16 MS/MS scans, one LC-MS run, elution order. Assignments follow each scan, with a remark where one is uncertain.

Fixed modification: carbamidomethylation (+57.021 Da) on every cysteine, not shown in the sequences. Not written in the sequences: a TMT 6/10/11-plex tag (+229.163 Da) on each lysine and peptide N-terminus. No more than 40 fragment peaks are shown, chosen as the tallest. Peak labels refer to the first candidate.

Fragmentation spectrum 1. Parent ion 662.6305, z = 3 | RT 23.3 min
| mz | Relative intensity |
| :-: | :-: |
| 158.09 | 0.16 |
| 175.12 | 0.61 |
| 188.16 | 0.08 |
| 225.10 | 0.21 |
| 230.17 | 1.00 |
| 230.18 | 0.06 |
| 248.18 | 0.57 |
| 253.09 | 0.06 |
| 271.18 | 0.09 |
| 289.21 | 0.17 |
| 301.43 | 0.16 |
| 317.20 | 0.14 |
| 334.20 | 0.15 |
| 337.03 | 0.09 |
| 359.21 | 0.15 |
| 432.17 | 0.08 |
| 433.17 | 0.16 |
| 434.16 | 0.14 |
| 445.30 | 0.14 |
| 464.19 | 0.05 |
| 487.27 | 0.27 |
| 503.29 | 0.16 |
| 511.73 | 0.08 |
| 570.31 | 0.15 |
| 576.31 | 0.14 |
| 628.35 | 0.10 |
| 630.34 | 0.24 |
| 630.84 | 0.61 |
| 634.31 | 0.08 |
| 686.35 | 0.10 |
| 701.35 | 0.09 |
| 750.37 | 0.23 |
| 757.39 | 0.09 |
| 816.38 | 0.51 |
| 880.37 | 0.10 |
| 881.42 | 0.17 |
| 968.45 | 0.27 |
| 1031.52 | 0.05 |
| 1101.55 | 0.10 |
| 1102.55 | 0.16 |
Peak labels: y1-NH3 (158.09) | y1 (175.12) | tag ion (230.17) | y2-NH3 (271.18) | b1 (359.21) | b2 (487.27) | b3-CH4SO (570.31) | y6 (576.31) | b3 (634.31) | b4-CH4SO (701.35) | y8 (750.37) | b5-CH4SO (816.38) | b5 (880.37) | y9 (881.42) | y10 (968.45)
Possible sequences:
1. EQM(ox)MN(deam)HSMSSGSGSLR as its M+1 isotope [strong]
Formula: C74[13C]4H130N23[15N]O30S3; Matched intensity: 51%

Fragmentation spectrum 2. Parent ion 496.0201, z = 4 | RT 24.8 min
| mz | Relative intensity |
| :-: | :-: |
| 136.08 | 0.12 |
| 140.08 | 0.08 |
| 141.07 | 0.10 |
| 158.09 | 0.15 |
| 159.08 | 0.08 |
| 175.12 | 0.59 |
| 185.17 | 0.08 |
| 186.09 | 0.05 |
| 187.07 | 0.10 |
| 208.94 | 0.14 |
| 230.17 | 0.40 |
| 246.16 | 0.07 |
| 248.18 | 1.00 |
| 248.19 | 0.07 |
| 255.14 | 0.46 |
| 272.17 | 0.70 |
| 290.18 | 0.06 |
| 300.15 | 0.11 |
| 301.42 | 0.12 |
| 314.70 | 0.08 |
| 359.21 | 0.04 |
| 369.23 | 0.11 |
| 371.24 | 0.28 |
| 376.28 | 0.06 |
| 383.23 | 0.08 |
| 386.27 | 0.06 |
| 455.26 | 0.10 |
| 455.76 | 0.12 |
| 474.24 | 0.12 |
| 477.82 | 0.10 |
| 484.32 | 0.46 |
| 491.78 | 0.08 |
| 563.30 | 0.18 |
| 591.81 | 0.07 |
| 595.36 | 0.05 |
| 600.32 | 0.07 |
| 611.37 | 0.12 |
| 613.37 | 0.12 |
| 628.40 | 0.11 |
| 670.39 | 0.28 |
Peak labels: int(GT-H2O) (141.07) | y1-NH3 (158.09) | int(GT) (159.08) | y1 (175.12) | int(GQ) (186.09) | int(GE) (187.07) | tag ion (230.17) | y2-NH3 (255.14) | y2 (272.17) | int(GEL) (300.15) | b3 2+ (314.70) | y3 (371.24) | b4 2+ (383.23) | b1 (386.27) | b6 2+ (455.26) | b6 2+ isotope (455.76) | y4 (484.32) | b8 2+ (563.30) | b9 2+ (591.81) | y5-H2O (595.36) | b3-NH3 (611.37) | y5 (613.37) | b3 (628.40) | y6 (670.39)
Possible sequences:
1. RLEHSGTDGQGELVPR as its M+1 isotope [very strong]
Formula: C80[13C]4H139N26[15N]O28; Matched intensity: 68%

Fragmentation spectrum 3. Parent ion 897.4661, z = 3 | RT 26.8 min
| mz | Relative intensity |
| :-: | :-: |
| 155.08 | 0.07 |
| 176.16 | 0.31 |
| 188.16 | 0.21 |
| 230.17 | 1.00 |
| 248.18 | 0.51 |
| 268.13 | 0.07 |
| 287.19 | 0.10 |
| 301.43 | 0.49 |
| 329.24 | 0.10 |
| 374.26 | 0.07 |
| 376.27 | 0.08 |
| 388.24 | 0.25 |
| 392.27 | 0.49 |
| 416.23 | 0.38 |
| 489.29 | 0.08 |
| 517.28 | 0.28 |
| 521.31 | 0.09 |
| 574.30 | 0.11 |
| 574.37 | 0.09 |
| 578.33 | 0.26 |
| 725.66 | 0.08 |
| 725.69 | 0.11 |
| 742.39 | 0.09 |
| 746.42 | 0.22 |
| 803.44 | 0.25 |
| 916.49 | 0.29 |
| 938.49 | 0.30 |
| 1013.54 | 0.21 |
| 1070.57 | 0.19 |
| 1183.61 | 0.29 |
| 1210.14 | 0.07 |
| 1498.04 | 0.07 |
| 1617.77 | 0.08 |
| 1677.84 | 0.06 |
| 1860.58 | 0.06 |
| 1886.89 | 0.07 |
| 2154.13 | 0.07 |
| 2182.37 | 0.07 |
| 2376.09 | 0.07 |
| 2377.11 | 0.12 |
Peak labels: none made
Possible sequences: unidentified

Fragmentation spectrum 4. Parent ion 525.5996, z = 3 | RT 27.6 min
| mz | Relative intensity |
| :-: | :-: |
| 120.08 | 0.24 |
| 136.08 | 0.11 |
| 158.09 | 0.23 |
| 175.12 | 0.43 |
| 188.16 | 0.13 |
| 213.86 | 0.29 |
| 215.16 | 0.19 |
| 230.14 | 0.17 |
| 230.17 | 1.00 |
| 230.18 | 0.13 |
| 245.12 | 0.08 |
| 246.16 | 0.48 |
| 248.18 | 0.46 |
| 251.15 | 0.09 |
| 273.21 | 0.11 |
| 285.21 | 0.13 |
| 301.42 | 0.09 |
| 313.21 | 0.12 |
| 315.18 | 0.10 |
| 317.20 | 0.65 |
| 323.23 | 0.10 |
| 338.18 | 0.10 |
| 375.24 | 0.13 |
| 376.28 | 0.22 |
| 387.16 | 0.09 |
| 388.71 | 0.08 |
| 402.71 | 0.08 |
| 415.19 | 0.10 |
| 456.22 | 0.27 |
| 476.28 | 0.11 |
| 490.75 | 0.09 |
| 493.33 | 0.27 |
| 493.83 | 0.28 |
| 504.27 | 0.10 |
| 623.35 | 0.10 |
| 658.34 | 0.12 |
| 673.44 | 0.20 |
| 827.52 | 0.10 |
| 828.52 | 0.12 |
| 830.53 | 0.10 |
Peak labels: F immonium (120.08) | y1-NH3 (158.09) | y1 (175.12) | tag ion (230.17) | y2-NH3 (245.12) | b1 (317.20) | b4 2+ (338.18) | y3 (375.24) | b5 2+ (402.71) | y4 (476.28) | y5 (623.35) | b4-NH3 (658.34)
Possible sequences:
1. SSRDEM(ox)FTLSR as its M+1 isotope [very strong]
Formula: C62[13C]4H109N18[15N]O23S; Matched intensity: 41%

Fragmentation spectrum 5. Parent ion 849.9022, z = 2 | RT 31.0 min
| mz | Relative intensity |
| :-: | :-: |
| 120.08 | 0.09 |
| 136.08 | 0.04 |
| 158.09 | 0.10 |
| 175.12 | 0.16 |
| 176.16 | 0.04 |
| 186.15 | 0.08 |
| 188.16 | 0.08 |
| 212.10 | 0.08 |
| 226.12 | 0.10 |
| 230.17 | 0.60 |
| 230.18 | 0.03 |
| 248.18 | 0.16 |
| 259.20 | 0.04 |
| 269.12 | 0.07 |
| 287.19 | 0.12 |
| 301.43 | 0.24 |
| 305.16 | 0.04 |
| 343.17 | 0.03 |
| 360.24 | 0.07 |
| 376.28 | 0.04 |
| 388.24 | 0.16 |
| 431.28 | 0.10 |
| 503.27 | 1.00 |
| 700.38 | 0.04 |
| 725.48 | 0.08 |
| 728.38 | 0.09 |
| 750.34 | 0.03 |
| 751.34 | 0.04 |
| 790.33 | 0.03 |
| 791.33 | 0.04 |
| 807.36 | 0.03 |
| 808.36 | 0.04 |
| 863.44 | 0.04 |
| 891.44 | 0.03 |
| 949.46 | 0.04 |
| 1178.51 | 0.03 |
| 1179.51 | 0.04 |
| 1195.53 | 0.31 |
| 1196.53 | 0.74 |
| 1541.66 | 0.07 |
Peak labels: F immonium (120.08) | Y immonium (136.08) | y1-NH3 (158.09) | y1 (175.12) | int(PN) (212.10) | int(PQ) (226.12) | tag ion (230.17) | a1 (259.20) | int(GPN) (269.12) | b1 (287.19) | y2-NH3 (305.16) | a2 (360.24) | b2 (388.24) | b3 (503.27) | a5 (700.38) | b5 (728.38) | y6 (750.34) | y6 isotope (751.34) | y7-NH3 (790.33) | y7-NH3 isotope (791.33) | y7 (807.36) | y7 isotope (808.36) | a6 (863.44) | b6 (891.44) | y10-NH3 (1178.51) | y10-NH3 isotope (1179.51) | y10 (1195.53) | y10 isotope (1196.53)
Possible sequences:
1. GTDPQYGPNGCFR as its M+1 isotope [very strong]
Formula: C70[13C]4H109N20[15N]O23S; Matched intensity: 81%

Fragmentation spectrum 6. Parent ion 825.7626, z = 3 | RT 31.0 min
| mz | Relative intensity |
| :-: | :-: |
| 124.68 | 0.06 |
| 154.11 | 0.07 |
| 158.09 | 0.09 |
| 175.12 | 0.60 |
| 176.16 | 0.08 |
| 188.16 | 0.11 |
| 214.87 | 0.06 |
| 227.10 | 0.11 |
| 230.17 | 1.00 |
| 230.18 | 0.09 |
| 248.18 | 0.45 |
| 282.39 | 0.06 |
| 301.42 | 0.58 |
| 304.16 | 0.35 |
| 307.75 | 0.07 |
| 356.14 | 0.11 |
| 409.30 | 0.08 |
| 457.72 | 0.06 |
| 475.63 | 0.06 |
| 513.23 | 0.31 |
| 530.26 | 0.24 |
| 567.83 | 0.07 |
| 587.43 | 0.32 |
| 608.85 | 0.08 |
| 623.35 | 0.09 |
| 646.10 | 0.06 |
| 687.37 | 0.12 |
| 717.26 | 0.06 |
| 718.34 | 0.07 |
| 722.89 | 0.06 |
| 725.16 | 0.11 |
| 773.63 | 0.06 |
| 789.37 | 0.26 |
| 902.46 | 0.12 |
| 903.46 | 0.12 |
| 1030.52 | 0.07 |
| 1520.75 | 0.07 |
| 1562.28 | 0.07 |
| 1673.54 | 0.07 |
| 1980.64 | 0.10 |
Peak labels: y1-NH3 (158.09) | y1 (175.12) | tag ion (230.17) | y2 (304.16) | int(PEE) (356.14) | y4-NH3 (513.23) | y4 (530.26) | b1 (587.43) | b8 2+ (687.37) | y6 (718.34) | b9 2+ (722.89) | y7 (789.37) | y8 (902.46) | y8 isotope (903.46) | y9 (1030.52)
Possible sequences:
1. KPEESSQEAQLASTPEER as its M+1 isotope [very strong]
Formula: C98[13C]8H174N26[15N]2O39; Matched intensity: 58%

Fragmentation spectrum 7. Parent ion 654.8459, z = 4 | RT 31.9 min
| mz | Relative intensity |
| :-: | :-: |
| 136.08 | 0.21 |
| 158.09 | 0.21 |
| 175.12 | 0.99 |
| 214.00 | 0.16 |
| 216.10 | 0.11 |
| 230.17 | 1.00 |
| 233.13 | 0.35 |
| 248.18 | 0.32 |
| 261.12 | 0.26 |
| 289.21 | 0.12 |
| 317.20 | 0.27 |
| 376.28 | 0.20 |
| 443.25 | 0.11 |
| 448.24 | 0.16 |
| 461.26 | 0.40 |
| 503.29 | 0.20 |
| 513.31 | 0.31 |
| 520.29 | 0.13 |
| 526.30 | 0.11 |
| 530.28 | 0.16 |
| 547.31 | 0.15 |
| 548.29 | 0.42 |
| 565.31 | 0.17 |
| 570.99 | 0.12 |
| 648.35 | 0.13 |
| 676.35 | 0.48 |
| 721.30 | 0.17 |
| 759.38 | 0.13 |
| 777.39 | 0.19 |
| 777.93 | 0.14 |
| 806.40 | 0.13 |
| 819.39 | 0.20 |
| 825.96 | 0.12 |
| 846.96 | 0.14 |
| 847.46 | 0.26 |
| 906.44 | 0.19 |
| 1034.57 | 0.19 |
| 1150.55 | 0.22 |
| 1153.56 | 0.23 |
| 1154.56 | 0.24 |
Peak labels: Y immonium (136.08) | y1-NH3 (158.09) | y1 (175.12) | int(SQ) (216.10) | tag ion (230.17) | int(PY-CO) (233.13) | int(PY) (261.12) | a1 (289.21) | b1 (317.20) | b3-H2O (443.25) | b3 (461.26) | y4 (513.31) | a4 (520.29) | y9 2+ (526.30) | b4-H2O (530.28) | b4 (548.29) | a5 (648.35) | b5 (676.35) | b6-H2O (759.38) | b6 (777.39) | y14-NH3 2+ (846.96) | y14-NH3 2+ isotope (847.46) | b7 (906.44) | y9-NH3 (1034.57)
Possible sequences:
1. SGSSQTEPYLERPSPTRPLQR as its M+1 isotope [strong]
Formula: C109[13C]4H184N33[15N]O37; Matched intensity: 70%

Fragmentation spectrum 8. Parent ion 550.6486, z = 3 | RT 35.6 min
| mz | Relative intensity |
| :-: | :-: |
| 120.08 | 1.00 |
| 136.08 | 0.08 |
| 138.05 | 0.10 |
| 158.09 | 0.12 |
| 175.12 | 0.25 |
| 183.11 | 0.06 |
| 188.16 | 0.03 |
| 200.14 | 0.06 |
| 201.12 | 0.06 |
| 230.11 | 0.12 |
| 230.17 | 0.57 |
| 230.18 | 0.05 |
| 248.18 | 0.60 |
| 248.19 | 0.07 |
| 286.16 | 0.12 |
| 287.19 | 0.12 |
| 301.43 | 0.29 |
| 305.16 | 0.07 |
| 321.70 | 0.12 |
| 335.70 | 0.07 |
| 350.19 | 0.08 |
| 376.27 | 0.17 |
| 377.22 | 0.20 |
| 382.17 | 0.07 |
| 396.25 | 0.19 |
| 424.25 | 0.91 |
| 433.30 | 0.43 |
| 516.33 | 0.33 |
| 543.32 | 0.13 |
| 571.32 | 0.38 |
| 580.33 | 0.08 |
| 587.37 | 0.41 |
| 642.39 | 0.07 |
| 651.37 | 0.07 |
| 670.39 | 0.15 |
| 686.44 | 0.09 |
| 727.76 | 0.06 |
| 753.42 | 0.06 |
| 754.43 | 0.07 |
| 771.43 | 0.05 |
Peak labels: F immonium (120.08) | int(VT-H2O) (183.11) | int(VT) (201.12) | int(TQ) (230.11) | tag ion (230.17) | b3 2+ (286.16) | b1 (287.19) | b4 2+ (335.70) | y1 (376.27) | b5-H2O 2+ (377.22) | a2 (396.25) | b2 (424.25) | y2 (433.30) | y3-CH4SO (516.33) | a3 (543.32) | b3 (571.32) | y3 (580.33) | y4-CH4SO (587.37) | a4 (642.39) | y4 (651.37) | b4 (670.39) | y5-CH4SO (686.44) | b5-H2O (753.42) | b5-H2O isotope (754.43) | b5 (771.43)
Possible sequences:
1. GHFVTQVAM(ox)GK as its M+1 isotope [very strong]
Formula: C68[13C]8H123N17[15N]2O19S; Matched intensity: 74%

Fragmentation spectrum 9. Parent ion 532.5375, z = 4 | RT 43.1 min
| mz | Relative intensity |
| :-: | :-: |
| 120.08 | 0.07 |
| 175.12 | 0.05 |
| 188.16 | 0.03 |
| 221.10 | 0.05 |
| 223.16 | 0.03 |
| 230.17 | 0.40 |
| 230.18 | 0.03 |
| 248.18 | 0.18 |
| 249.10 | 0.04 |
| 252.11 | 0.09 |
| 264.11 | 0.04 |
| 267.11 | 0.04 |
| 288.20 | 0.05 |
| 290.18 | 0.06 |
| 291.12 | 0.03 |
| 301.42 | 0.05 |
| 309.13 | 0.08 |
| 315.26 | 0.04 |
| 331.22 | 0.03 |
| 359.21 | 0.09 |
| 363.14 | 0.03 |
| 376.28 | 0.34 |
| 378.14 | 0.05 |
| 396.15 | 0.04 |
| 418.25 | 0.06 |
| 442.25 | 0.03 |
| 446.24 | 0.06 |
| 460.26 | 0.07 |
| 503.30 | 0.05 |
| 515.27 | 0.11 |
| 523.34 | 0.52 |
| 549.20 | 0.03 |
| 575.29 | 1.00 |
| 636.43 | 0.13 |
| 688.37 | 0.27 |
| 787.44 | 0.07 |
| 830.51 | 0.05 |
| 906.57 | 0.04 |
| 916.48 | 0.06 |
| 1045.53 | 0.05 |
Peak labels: F immonium (120.08) | tag ion (230.17) | int(EH-H2O) (249.10) | int(HN) (252.11) | int(EH) (267.11) | int(HNG) (309.13) | a1 (331.22) | b1 (359.21) | y1 (376.28) | int(EEH-H2O) (378.14) | int(EEH) (396.15) | b2-H2O (442.25) | b2 (460.26) | y2 (523.34) | b3 (575.29) | y3 (636.43) | b4 (688.37) | b5 (787.44) | y5 (830.51) | b6 (916.48) | b7 (1045.53)
Possible sequences:
1. ETDLVEEHNGHIFK as its M+1 isotope [moderate]
2. ETDLVEEHN(deam)GHIFK [very weak]
The 1 Da shift has two readings: isotope or deamidation.

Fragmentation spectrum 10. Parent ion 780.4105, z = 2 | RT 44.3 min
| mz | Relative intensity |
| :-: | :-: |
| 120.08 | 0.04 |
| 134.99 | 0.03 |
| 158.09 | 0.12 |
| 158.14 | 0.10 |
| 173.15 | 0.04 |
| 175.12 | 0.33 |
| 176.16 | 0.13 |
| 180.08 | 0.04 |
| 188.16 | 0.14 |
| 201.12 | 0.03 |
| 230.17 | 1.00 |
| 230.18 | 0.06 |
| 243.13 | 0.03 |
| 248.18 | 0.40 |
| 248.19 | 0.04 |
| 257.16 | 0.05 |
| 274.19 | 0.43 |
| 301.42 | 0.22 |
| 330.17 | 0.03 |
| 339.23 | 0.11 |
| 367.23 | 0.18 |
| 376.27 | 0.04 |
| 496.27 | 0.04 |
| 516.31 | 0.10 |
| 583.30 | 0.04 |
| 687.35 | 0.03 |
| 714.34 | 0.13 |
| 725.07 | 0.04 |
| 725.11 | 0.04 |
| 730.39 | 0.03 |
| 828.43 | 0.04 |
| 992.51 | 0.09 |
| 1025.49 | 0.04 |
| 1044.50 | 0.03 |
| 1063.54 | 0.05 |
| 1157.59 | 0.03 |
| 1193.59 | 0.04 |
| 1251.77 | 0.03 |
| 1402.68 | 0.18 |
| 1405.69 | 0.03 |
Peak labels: y1-NH3 (158.09) | y1 (175.12) | tag ion (230.17) | y2-NH3 (257.16) | y2 (274.19) | int(ISE) (330.17) | a1 (339.23) | b1 (367.23) | b2 (496.27) | y4 (516.31) | b3 (583.30) | b4 (714.34) | b7-H2O (1025.49) | y9 (1063.54)
Possible sequences:
1. HESMISELEVR as its M+1 isotope [very strong]
Formula: C63[13C]4H112N17[15N]O22S; Matched intensity: 58%

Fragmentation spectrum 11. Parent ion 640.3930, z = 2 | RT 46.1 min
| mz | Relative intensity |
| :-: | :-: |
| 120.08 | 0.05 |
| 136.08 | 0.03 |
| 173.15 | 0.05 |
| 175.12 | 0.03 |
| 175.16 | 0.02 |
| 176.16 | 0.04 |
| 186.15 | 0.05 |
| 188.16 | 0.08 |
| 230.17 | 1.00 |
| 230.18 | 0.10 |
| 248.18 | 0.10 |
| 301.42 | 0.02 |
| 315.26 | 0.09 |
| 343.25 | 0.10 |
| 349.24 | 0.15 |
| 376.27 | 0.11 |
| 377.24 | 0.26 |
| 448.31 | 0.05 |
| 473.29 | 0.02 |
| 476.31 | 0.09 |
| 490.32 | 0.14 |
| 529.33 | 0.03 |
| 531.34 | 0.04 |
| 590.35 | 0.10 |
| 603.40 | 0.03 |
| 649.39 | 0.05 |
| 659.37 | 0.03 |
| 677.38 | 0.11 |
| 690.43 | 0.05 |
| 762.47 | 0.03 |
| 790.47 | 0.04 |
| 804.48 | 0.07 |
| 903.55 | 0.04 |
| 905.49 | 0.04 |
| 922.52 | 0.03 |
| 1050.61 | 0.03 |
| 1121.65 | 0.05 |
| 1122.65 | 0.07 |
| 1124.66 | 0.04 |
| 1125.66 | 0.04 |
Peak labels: F immonium (120.08) | tag ion (230.17) | a1 (349.24) | y1 (376.27) | b1 (377.24) | a2 (448.31) | y2-NH3 (473.29) | b2 (476.31) | y2 (490.32) | b3 (590.35) | y3 (603.40) | a4 (649.39) | b4-H2O (659.37) | b4 (677.38) | y4 (690.43) | a5 (762.47) | b5 (790.47) | y5 (804.48) | y6 (903.55)
Possible sequences:
1. FVNSINK [very strong]
Formula: C53[13C]8H100N12[15N]2O15; Matched intensity: 69%

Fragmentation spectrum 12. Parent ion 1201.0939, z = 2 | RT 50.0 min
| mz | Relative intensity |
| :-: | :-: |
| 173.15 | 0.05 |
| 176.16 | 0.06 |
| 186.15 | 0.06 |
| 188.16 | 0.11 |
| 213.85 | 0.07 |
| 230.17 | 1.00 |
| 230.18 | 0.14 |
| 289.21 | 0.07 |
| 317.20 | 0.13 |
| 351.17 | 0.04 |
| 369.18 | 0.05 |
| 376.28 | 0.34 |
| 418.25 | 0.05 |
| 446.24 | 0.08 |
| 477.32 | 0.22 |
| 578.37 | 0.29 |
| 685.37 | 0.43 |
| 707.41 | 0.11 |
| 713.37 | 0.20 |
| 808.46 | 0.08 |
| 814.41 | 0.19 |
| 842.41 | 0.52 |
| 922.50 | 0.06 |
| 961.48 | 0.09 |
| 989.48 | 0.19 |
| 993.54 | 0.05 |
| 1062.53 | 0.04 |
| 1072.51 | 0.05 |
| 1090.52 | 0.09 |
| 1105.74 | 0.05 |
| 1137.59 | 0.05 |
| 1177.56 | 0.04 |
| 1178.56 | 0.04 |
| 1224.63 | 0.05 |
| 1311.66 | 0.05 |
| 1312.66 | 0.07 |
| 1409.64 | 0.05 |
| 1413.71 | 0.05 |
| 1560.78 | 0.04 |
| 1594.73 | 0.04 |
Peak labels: tag ion (230.17) | a1 (289.21) | b1 (317.20) | y1 (376.28) | a2 (418.25) | b2 (446.24) | y2 (477.32) | y3 (578.37) | a5 (685.37) | y4 (707.41) | b5 (713.37) | y5 (808.46) | a6 (814.41) | b6 (842.41) | y6 (922.50) | a7 (961.48) | b7 (989.48) | y7 (993.54) | a8 (1062.53) | b8-H2O (1072.51) | b8 (1090.52) | y9 (1137.59) | b9 (1177.56) | b9 isotope (1178.56) | y10 (1224.63) | y11 (1311.66) | y11 isotope (1312.66)
Possible sequences:
1. SEN(-nh3)GLEFTSSGSANTETTK [moderate]

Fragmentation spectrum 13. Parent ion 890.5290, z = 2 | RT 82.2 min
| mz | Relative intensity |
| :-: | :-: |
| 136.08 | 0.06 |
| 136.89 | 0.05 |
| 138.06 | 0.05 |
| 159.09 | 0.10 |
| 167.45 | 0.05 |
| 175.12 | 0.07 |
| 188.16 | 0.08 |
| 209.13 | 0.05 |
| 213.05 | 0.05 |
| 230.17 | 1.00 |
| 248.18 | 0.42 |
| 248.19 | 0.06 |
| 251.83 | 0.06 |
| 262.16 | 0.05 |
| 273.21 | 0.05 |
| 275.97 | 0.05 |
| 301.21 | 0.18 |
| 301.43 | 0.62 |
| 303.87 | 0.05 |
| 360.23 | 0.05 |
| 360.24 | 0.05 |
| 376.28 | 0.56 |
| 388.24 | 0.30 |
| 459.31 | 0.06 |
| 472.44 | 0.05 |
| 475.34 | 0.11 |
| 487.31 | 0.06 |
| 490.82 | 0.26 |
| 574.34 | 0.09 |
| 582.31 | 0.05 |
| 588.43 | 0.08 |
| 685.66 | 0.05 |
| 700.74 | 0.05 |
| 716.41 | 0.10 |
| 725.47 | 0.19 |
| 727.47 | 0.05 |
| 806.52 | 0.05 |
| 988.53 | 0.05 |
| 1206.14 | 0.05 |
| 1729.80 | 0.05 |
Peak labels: W immonium (159.09) | tag ion (230.17) | a1 (273.21) | b1 (301.21) | a2 (360.24) | y1 (376.28) | b2 (388.24) | a3 (459.31) | y2 (475.34) | b3 (487.31) | b4 (574.34) | y3 (588.43) | b6 (716.41)
Possible sequences:
1. ASVSAATSTWLVK as its M+1 isotope [very strong]
Formula: C75[13C]8H137N17[15N]2O23; Matched intensity: 50%

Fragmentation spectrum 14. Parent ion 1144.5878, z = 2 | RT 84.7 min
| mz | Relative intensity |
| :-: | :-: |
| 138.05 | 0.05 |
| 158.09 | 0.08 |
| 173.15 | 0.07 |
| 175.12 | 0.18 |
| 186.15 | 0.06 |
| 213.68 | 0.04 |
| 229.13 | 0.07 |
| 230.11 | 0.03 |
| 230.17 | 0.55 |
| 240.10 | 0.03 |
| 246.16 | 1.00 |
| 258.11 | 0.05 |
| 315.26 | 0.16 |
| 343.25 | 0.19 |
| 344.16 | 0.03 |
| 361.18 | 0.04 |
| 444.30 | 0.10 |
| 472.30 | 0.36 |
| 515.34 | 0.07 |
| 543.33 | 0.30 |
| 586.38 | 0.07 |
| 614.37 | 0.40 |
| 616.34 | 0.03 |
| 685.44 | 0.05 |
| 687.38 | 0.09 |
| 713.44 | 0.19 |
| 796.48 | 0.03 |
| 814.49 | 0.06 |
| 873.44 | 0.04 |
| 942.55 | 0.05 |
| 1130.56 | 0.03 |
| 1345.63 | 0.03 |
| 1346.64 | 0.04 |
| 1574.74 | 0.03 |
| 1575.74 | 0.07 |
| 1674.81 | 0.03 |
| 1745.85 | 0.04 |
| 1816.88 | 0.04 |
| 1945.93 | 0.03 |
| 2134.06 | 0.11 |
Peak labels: y1-NH3 (158.09) | y1 (175.12) | y2-NH3 (229.13) | int(TQ) (230.11) | tag ion (230.17) | int(EQ-H2O) (240.10) | y2 (246.16) | int(EQ) (258.11) | a1 (315.26) | b1 (343.25) | y3-NH3 (344.16) | y3 (361.18) | a2 (444.30) | b2 (472.30) | a3 (515.34) | b3 (543.33) | a4 (586.38) | b4 (614.37) | y6 (616.34) | a5 (685.44) | y7 (687.38) | b5 (713.44) | b6-H2O (796.48) | b6 (814.49) | y9 (873.44) | b7 (942.55) | y18 (1816.88)
Possible sequences:
1. LEAAVTQSEQQ(deam)GEAALADAR [weak]
2. LEAAVTQSEQ(deam)QGEAALADAR [weak]
The site of the modification is ambiguous.

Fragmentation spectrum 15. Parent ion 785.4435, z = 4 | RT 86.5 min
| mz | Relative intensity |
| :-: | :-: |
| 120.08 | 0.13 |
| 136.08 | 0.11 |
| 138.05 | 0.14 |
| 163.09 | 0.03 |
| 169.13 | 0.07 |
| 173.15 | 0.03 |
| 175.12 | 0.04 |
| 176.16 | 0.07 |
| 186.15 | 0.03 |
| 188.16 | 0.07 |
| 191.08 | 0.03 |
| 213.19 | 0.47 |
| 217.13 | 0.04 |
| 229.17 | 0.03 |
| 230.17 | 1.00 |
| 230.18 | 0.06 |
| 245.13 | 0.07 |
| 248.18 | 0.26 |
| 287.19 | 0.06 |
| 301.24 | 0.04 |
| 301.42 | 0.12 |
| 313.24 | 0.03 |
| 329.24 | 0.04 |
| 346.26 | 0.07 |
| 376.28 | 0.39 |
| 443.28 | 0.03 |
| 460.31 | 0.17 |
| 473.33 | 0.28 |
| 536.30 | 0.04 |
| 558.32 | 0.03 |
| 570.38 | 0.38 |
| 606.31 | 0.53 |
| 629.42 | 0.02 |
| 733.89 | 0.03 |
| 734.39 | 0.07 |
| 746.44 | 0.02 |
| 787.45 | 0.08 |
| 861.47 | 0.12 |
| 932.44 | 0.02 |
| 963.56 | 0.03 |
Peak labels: F immonium (120.08) | tag ion (230.17) | b1 (287.19) | y1 (376.28) | y2 (473.33) | y3 (570.38) | b4 (606.31) | b10 2+ (733.89) | b10 2+ isotope (734.39) | int(PFSGK) (746.44) | int(PSSSAK) (787.45) | int(PFSGKD) (861.47)
Possible sequences:
1. GFGDPFSGKDPFAPSSSAKPPK as its M+1 isotope [strong]
Formula: C134[13C]16H229N29[15N]4O39; Matched intensity: 59%

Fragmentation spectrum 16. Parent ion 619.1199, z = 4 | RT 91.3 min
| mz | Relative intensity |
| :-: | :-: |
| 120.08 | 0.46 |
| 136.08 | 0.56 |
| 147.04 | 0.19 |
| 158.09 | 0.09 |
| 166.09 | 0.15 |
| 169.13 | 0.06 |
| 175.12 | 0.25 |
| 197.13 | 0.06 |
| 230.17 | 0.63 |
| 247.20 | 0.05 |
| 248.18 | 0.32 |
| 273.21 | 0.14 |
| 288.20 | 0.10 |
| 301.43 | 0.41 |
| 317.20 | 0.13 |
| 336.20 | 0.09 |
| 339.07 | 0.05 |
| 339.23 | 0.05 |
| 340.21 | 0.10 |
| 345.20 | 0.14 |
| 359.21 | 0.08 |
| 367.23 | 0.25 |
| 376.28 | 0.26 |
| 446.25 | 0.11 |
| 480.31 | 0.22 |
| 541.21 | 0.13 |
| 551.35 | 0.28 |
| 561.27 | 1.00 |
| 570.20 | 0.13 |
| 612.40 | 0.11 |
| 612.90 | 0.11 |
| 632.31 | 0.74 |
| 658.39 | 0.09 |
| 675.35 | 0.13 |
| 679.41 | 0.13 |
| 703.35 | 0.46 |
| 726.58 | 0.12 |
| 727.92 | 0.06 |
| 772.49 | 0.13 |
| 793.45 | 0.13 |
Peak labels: tag ion (230.17) | a1 (339.23) | b4 2+ (340.21) | b1 (367.23) | y1 (376.28) | b2 (480.31) | b3 (551.35) | y8 2+ (612.40) | y8 2+ isotope (612.90) | b4 (679.41) | y4 (772.49) | b5 (793.45)
Possible sequences:
1. HLAQNLIDDVPVRPLWK as its M+1 isotope [very strong]
Formula: C109[13C]8H188N28[15N]2O28; Matched intensity: 28%

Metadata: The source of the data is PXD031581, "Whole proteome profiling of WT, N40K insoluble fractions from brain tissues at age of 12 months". The specimen is from Mus musculus. Sample details: run type: fraction series; material: hippocampus; time: 12 months of age; extract: RIPA-insoluble fraction (8 M urea, 2% SDS); tmt mix: wild type and N40K transgenic; fraction: 29. Protein cleavage by trypsin. Mass spectrometer Q Exactive HF, fragmentation HCD.